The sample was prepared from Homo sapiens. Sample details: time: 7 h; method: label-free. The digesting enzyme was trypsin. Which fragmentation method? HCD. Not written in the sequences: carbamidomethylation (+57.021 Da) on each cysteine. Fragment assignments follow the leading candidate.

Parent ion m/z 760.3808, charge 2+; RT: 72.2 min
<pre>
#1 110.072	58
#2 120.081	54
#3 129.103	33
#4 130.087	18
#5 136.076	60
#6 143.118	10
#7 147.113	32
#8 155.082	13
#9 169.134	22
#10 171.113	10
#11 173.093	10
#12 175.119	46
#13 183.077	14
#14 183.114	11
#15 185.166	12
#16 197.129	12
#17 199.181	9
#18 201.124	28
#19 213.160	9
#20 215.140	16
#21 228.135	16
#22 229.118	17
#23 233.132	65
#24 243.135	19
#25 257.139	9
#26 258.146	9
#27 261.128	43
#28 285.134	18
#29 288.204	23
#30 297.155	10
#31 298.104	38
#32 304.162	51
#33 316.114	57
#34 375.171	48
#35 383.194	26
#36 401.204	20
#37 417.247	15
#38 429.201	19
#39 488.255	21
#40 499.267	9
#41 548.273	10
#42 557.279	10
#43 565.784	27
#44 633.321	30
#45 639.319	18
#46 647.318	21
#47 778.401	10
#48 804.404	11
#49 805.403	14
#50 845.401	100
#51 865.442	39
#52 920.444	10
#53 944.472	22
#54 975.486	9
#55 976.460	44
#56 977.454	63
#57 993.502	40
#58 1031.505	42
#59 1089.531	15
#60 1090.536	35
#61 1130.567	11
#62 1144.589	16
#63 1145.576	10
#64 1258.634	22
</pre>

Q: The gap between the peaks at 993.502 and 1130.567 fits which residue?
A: A gap of 137.065 fits histidine (H), residue mass 137.059.

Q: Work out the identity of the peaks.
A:
110.072 → imm(H)
120.081 → imm(F)
175.119 → y1
215.140 → a2
243.135 → b2
288.204 → y2
417.247 → y3
565.784 → y9^2+
639.319 → y10^2+
865.442 → y7
975.486 → y8-H2O
993.502 → y8
1130.567 → y9

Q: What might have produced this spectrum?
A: LEFHQSVFDELR, probability 99%
Likely interfering peptide: M(+15.99)INLSVPDTIDER, 2+, precursor 759.88. Ions: b2 261.128, y2 304.162, b3 375.171, b4 488.255, y5 633.321, y7 845.401, y8 944.472, y9 1031.505, y10 1144.589, y11 1258.634